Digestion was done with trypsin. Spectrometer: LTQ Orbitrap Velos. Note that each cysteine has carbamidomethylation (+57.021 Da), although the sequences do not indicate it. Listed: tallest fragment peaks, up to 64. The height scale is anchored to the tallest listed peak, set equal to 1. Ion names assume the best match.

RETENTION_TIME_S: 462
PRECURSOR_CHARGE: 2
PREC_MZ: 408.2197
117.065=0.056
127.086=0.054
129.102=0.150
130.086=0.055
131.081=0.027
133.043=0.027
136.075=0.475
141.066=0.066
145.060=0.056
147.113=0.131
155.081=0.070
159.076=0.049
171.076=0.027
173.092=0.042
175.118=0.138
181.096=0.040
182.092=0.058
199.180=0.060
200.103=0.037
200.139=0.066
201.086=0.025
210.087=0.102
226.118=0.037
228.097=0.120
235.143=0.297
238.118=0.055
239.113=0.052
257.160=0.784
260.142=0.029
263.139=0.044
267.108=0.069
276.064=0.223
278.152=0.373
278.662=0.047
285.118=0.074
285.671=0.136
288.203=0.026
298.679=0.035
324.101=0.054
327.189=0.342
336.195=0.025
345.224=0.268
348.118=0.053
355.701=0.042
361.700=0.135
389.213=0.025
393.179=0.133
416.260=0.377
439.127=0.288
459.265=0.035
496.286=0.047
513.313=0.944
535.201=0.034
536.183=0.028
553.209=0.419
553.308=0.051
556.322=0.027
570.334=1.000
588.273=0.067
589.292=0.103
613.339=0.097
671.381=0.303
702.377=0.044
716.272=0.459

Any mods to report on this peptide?
None.

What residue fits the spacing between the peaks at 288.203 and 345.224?
Delta = 57.021; match: glycine (G) (residue mass 57.021).

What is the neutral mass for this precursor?
814.425 Da, obtained as 2 × (m/z − 1.00728).

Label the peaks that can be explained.
* 175.118 = y1
* 288.203 = y2
* 345.224 = y3
* 416.260 = y4
* 513.313 = y5
* 257.160 = y5 2+
* 570.334 = y6
* 285.671 = y6 2+
* 671.381 = y7
* 336.195 = y7 2+
* 145.060 = b2
* 496.286 = y5-NH3
* 553.308 = y6-NH3
* 327.189 = y7-H2O 2+
* 228.097 = b3-H2O
* 285.118 = b4-H2O
* 117.065 = a2
* 127.086 = int. GP-CO
* 131.081 = int. TG-CO
* 141.066 = int. TG-H2O
* 155.081 = int. GP
* 159.076 = int. TG
* 226.118 = int. GPA

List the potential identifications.
1) GSTGPAGIR: confident

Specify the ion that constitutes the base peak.
What appears at m/z 570.334 is y6, namely the last 6 residues (GPAGIR), charge 1+.

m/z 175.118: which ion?
The ion y1 accounts for m/z 175.118: the last residue (R), charge 1+.

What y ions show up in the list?
y1, y2, y3, y4, y5, y6 and y7.